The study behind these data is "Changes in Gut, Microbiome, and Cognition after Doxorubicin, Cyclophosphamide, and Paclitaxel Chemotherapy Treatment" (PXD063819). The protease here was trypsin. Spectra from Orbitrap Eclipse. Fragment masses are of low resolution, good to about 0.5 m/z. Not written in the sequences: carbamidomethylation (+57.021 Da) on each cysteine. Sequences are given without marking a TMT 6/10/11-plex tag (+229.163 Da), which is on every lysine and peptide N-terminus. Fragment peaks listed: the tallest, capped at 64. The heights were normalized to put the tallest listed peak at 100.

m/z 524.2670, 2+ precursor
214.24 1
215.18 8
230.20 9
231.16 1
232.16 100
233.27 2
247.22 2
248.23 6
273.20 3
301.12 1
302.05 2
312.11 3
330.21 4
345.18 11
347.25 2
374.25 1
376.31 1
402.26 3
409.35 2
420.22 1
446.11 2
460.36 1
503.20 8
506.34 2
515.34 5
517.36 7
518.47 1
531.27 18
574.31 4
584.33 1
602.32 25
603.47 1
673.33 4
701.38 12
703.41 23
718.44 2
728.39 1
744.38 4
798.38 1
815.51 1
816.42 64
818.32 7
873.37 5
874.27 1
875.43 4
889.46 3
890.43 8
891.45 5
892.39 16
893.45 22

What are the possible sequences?
DGEAVDGR, probability 99%

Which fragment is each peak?
215.18,y2-NH3
232.16,y2
330.21,y3-NH3
345.18,b1
347.25,y3
402.26,b2
503.20,a3
515.34,parent-H2O++
517.36,y5
518.47,y5 M+1
531.27,b3
574.31,a4
602.32,b4
603.47,b4 M+1
673.33,a5
701.38,b5
703.41,y7
816.42,b6
873.37,b7
874.27,b7 M+1

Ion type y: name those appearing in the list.
y2, y3, y5 and y7.